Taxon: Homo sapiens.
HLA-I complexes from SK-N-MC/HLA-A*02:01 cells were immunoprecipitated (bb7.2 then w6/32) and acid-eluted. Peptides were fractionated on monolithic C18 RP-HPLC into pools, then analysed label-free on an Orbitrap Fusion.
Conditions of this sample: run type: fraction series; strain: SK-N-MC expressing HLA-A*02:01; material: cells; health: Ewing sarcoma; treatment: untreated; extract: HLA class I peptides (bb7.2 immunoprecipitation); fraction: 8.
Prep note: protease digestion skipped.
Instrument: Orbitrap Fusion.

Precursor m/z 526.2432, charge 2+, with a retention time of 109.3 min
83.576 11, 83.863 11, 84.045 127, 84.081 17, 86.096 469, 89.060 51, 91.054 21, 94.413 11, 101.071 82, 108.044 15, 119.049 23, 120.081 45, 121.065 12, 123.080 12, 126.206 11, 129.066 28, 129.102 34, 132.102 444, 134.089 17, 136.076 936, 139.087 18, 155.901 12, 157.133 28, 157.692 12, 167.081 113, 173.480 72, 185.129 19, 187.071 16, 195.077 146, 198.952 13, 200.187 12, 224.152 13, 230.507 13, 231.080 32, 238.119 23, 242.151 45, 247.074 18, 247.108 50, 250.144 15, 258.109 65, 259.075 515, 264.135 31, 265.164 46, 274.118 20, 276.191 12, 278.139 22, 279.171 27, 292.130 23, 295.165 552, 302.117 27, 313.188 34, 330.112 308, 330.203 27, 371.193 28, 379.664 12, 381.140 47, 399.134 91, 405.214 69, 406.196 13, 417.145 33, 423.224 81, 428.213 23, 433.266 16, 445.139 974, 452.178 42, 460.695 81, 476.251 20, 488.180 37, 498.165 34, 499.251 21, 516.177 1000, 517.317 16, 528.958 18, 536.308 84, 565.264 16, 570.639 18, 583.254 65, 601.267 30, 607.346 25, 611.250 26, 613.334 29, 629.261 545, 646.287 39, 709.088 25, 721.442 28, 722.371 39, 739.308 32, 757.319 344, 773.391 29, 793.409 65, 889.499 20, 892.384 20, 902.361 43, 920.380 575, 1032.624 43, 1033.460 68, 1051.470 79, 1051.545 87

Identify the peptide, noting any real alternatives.
- [-17.0265]-QM[+15.9949]ADALQYL (confidence 99%)

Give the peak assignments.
{"516.177": "b5", "445.139": "b4", "136.076": "Y immonium", "920.380": "b8", "295.165": "y2", "629.261": "b6", "259.075": "b2", "86.096": "L/I immonium", "132.102": "y1", "757.319": "b7", "330.112": "b3", "195.077": "b2-CH4SO", "84.045": "a1", "536.308": "y4", "101.071": "Q immonium", "423.224": "y3", "1051.470": "precursor", "405.214": "y3-H2O", "258.109": "int(ADA)", "793.409": "y7", "381.140": "b4-CH4SO", "242.151": "int(LQ)", "452.178": "b5-CH4SO", "722.371": "y6", "488.180": "a5", "498.165": "b5-H2O", "313.188": "int(ALQ)", "417.145": "a4", "231.080": "a2", "739.308": "b7-H2O", "264.135": "int(QY-CO)", "601.267": "a6", "371.193": "int(ADAL)", "157.133": "int(AL-CO)", "302.117": "a3", "611.250": "b6-H2O", "607.346": "y5", "292.130": "int(QY)", "428.213": "int(DALQ)", "892.384": "a8", "476.251": "int(ALQY)", "185.129": "int(AL)", "565.264": "b6-CH4SO", "187.071": "int(AD)", "406.196": "y3-NH3"}

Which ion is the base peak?
The peak at m/z 516.177 comes from b5, that is, the first 5 residues (QMADA), charge 1+.

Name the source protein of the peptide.
WASH complex subunit 1 (WASHC1, A8K0Z3), residues 32 to 40 (other genes whose proteins hold it: 2).

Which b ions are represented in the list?
b2, b3, b4, b5, b6, b7 and b8.

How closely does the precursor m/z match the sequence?
Calc. m/z 526.2419, error +2.5 ppm.